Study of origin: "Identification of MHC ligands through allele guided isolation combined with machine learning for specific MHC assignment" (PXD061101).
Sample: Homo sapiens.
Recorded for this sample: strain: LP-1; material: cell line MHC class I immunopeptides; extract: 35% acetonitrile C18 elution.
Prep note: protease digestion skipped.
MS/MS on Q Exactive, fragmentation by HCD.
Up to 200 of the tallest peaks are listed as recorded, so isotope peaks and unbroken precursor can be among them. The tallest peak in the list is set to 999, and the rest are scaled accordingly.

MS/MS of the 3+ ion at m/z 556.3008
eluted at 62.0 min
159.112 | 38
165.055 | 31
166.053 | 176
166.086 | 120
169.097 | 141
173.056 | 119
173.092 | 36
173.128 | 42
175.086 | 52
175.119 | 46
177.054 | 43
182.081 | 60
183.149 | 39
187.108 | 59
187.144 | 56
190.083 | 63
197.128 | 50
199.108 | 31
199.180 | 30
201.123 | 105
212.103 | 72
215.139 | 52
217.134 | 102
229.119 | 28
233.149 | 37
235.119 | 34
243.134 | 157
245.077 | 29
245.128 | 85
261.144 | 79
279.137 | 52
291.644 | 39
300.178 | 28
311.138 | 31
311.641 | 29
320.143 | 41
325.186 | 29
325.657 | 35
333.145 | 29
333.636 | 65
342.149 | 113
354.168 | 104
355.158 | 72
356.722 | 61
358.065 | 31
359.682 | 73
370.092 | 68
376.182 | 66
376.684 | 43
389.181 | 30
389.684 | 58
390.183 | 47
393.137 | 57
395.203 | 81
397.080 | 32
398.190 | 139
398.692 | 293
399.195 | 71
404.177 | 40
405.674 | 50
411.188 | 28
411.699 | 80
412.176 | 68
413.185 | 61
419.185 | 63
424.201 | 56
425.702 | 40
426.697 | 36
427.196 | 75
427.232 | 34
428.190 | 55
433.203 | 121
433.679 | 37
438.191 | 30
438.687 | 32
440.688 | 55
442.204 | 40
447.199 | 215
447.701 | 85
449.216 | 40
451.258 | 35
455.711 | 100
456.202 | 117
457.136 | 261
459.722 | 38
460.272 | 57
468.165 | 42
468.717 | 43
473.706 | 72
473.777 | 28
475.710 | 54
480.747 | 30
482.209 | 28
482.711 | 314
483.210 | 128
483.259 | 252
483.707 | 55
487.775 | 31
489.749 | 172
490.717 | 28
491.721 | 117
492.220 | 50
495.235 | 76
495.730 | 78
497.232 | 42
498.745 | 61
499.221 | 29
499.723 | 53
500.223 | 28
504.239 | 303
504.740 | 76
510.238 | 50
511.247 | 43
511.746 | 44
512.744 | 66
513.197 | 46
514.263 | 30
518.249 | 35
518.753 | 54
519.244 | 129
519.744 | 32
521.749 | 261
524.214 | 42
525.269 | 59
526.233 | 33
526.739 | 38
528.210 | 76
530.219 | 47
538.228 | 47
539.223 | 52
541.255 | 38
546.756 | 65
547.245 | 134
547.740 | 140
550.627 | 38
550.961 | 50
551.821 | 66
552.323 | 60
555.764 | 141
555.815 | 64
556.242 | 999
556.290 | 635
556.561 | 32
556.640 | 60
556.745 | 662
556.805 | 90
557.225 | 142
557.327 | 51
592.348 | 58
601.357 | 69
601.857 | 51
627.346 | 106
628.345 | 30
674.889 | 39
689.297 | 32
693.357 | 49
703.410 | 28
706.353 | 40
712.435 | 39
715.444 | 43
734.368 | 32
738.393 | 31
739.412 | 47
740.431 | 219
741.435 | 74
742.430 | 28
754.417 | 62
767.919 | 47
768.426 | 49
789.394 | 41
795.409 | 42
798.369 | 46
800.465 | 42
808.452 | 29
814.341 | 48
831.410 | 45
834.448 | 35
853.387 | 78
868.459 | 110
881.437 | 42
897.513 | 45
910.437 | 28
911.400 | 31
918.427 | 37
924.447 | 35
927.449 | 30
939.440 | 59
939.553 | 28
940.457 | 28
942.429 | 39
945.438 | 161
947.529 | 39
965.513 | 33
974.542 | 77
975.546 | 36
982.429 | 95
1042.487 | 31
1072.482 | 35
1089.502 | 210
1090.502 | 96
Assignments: 190.083 y2 +GN, 693.357 y6, 229.119 b2 +DL, 514.263 b4 +ER, 627.346 b5 +L, 740.431 b6 +L, 974.542 b8 +PH, 487.775 b8++, 551.821 b9++ +K, 601.357 b10++ +V, 674.889 b11++ +F, 739.412 b12++ +E, 767.919 b13++ +G, 173.056 y2-NH3, 910.437 y8-NH3, 497.232 b4-NH3, 592.348 b10-H2O++, 201.123 a2, 712.435 a6, 550.627 parent-NH3+++, 550.961 parent-NH3+++ 13C, 552.323 b9++ 13C, 601.857 b10++ 13C, 628.345 b5 13C, 741.435 b6 13C, 768.426 b13++ 13C, 975.546 b8 13C
Match: DLERLLPHKVFEGN
Match probability: 0.90
Other contenders: nothing close
Modifications: none | Formula: C75H119N21O22 | Calculated monoisotopic mass: 1665.8839 Da | Precursor error: -2.0 ppm | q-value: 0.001 | Protein match: Glucose-6-phosphate isomerase (GPI, P06744) | Location: 458-471 | Species: Homo sapiens | Precursor neutral mass: 1665.881 Da
Probable second peptide in the scan: FPNSKFLLM(ox) [z=2] - 166.053 y1, 245.128 b2, 279.137 y2, 754.417 y6, 834.448 b7, 868.459 y7, 947.529 b8, 965.513 y8